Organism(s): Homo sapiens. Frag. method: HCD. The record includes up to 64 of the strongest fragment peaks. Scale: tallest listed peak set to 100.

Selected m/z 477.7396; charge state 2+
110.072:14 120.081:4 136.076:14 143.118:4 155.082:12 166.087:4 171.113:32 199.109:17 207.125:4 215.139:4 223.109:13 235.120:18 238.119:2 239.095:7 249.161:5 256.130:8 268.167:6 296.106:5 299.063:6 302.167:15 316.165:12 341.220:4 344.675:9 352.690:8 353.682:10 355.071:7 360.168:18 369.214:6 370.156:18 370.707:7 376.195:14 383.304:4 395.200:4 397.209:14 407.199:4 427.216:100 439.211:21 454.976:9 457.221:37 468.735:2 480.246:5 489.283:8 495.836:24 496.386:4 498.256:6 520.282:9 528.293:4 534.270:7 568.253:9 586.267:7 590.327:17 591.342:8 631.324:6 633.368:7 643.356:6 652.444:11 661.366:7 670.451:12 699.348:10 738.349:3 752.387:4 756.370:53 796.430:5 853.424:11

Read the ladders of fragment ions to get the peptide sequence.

The precursor appears at m/z 477.7396 with charge 2+; its neutral mass is 953.465 Da.

The y ions, taken from the C-terminus, build up from water plus a proton (19.018):
y1 166.087: +147.069 = F
y2 223.109: +57.022 = G
y3 360.168: +137.059 = H
y4 457.221: +97.053 = P
y5 586.267: +129.046 = E
y6 699.348: +113.081 = L/I
y7 756.370: +57.022 = G
y8 853.424: +97.054 = P
From the last y ion up to MH+: 101.05 = T

b series read N-terminus first; origin at a proton (1.007):
b2 199.109: +198.102 = a gap, perhaps P + T
b3 256.130: +57.021 = G
b4 369.214: +113.084 = L/I
b5 498.256: +129.042 = E

We match the spectrum to TPGLEPHGF, calculated mass 953.461 Da. Caveat: nothing in these steps tells L from I.

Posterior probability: 99%
What each peak is: 166.087 = y1; 223.109 = y2; 360.168 = y3; 457.221 = y4; 586.267 = y5; 699.348 = y6; 756.370 = y7; 853.424 = y8; 427.216 = y8 2+; 199.109 = b2; 256.130 = b3; 369.214 = b4; 498.256 = b5; 395.200 = b8 2+; 439.211 = y4-H2O; 568.253 = y5-H2O; 238.119 = b3-H2O; 480.246 = b5-H2O; 171.113 = a2; 341.220 = a4; 468.735 = precursor-H2O 2+; 155.082 = internal PG; 207.125 = internal PH-CO; 235.120 = internal PH; 268.167 = internal PGL; 397.209 = internal PGLE; 631.324 = internal PGLEPH; 110.072 = Imm-H; 120.081 = Imm-F